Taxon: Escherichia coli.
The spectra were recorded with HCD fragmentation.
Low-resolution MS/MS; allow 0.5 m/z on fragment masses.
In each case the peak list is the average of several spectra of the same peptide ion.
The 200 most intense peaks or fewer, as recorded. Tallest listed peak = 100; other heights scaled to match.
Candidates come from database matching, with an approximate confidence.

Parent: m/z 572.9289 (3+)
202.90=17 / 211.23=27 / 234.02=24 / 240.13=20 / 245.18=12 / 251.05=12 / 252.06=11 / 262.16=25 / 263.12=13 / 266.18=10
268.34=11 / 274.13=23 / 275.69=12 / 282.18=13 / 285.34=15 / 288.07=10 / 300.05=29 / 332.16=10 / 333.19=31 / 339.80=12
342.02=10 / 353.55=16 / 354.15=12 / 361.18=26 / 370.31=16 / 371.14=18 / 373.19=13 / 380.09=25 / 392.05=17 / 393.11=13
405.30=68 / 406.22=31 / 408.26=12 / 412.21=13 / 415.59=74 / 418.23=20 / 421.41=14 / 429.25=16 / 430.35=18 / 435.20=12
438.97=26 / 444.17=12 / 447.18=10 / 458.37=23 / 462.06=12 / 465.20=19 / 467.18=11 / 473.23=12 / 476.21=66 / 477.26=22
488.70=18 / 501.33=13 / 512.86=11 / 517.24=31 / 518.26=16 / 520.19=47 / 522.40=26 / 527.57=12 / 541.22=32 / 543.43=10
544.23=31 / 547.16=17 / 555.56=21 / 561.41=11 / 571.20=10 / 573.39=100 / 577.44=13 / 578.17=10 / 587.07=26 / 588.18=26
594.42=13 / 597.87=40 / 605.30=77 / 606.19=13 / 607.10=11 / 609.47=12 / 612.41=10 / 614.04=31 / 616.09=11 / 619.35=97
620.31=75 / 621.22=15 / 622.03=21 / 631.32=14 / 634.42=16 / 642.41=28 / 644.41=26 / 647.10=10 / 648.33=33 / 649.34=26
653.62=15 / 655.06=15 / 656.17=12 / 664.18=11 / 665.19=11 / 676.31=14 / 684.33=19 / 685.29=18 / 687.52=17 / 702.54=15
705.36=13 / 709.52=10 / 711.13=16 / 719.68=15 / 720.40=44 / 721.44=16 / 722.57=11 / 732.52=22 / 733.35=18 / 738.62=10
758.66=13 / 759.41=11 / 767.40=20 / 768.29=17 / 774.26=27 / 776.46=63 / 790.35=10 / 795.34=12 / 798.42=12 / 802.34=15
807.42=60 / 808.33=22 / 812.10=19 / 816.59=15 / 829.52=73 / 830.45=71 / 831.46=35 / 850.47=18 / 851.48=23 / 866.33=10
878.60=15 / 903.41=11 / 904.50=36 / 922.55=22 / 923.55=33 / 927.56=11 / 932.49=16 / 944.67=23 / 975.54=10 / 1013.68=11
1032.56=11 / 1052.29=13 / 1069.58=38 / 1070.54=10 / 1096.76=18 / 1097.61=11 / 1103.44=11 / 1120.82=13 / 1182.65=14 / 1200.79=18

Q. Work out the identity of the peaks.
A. 274.13 (y2); 405.30 (y3); 476.21 (y4); 605.30 (y5); 720.40 (y6); 807.42 (y7); 1069.58 (y9); 370.31 (b4); 517.24 (b5); 648.33 (b6); 795.34 (b7); 631.32 (b6-NH3); 477.26 (y4 iso1); 606.19 (y5 iso1); 721.44 (y6 iso1); 808.33 (y7 iso1); 1070.54 (y9 iso1)

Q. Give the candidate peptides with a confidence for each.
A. ALANFMFDSDEAMVR
Confidence in the match: 0.99

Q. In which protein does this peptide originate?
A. Chaperone protein ClpB (clpB, P63284), residues 617 to 631.